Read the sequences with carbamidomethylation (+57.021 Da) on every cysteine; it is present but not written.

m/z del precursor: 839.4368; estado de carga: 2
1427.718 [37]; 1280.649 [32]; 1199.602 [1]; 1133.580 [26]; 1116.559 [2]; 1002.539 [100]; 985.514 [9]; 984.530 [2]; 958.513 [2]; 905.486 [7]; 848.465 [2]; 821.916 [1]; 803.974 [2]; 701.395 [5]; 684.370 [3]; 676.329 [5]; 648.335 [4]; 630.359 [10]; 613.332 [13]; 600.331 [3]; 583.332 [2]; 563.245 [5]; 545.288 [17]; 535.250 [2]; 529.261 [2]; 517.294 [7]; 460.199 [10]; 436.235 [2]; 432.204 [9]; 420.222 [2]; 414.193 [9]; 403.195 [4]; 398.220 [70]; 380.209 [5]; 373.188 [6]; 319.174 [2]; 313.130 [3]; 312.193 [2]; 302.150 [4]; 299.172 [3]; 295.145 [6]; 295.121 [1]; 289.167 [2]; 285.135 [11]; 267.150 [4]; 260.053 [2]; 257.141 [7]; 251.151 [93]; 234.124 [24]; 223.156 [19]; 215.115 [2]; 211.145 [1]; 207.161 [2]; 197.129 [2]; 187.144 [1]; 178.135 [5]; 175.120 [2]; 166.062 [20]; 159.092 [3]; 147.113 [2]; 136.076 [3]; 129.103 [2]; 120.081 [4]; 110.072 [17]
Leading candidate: LHFFMPGFAPLTSRG (99%)
Molecular formula: C80H116N20O18S; Intensity explained: 83%; Cleavages seen: 10 of 14; Order not fixed by the main ion series: L1-H2, P10-L11, S13-G15
Fragment matches:
- 110.072: Imm-H
- 120.081: Imm-F
- 211.145: int PL
- 215.115: y(2)-NH3
- 223.156: a(2)
- 251.151: b(2)
- 257.141: int HF-CO
- 267.150: int FF-CO
- 285.135: int HF
- 295.145: int FF
- 302.150: y(3)-NH3
- 312.193: int PLT
- 319.174: y(3)
- 373.188: int PGFA
- 380.209: b(3)-H2O
- 398.220: b(3)
- 403.195: y(4)-NH3
- 420.222: y(4)
- 432.204: int HFF
- 517.294: a(4)
- 545.288: b(4)
- 563.245: int HFFM
- 613.332: y(6)-NH3
- 630.359: y(6)
- 648.335: a(5)
- 676.329: b(5)
- 684.370: y(7)-NH3
- 701.395: y(7)
- 848.465: y(8)
- 905.486: y(9)
- 984.530: y(10)-H2O
- 985.514: y(10)-NH3
- 1002.539: y(10)
- 1116.559: y(11)-NH3
- 1133.580: y(11)
- 1280.649: y(12)
- 1427.718: y(13)

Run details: Species of origin: Homo sapiens. Sample conditions: clinical group: histologically normal; time: adult; material: spinal cord; extract: SDS-PAGE gel protein fractionation; method: gel fractionation, LTQ Orbitrap Elite; fraction: 13. These are HCD spectra.